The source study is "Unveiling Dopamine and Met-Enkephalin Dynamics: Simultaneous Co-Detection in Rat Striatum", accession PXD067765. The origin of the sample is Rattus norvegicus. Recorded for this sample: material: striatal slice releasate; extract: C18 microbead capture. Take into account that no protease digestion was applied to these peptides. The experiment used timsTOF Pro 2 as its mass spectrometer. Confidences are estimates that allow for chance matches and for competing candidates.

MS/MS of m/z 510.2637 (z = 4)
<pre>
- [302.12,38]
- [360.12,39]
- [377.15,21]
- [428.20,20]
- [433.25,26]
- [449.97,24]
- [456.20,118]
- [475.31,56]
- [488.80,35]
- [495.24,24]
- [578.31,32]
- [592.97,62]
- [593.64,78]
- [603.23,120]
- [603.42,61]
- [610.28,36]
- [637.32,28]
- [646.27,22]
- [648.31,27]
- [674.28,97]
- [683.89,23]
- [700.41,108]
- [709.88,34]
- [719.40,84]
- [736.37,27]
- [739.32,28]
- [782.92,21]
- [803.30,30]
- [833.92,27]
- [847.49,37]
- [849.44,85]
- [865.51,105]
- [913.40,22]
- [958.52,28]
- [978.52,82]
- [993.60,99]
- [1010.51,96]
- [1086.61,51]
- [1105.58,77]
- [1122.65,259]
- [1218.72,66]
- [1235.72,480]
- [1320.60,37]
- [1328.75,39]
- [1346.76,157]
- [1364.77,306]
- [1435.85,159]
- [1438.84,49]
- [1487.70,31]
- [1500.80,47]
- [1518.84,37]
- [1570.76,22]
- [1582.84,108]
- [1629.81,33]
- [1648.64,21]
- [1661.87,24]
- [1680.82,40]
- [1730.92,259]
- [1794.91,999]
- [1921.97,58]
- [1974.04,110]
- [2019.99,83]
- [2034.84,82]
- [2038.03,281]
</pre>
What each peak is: 475.31 y_4, 603.42 y_5 +K, 865.51 y_7 +FD, 433.25 y_7(2+), 993.60 y_8 +K, 1122.65 y_9 +E, 1235.72 y_10 +I, 1364.77 y_11 +E, 1435.85 y_12 +A, 1582.84 y_13 +M(+15.99), 849.44 y_14(2+) +D, 1794.91 y_15 +P, 456.20 b_4, 603.23 b_5 +M(+15.99), 302.12 b_5(2+), 674.28 b_6 +A, 803.30 b_7 +E, 1320.60 b_11, 593.64 b_15(3+), 700.41 y_6-18, 847.49 y_7-18, 488.80 y_8-17(2+), 1105.58 y_9-17, 1218.72 y_10-17, 1346.76 y_11-18, 709.88 y_12-17(2+), 1518.84 y_13-64, 782.92 y_13-18(2+), 1680.82 y_14-17, 1730.92 y_15-64, 610.28 b_6-64, 739.32 b_7-64, 646.27 a_6, 2038.03 precursor, 360.12 internal PDM(+15.99)
Potential peptides:
#1 DKPDM(+15.99)AEIEKFDKSKLK [almost certain]
Theoretical neutral mass: 2037.0452 Da
Matched intensity: 78%
Observed mass: 2037.026 Da
Order not fixed by the main ion series: D1-K2, S14-K15, L16-K17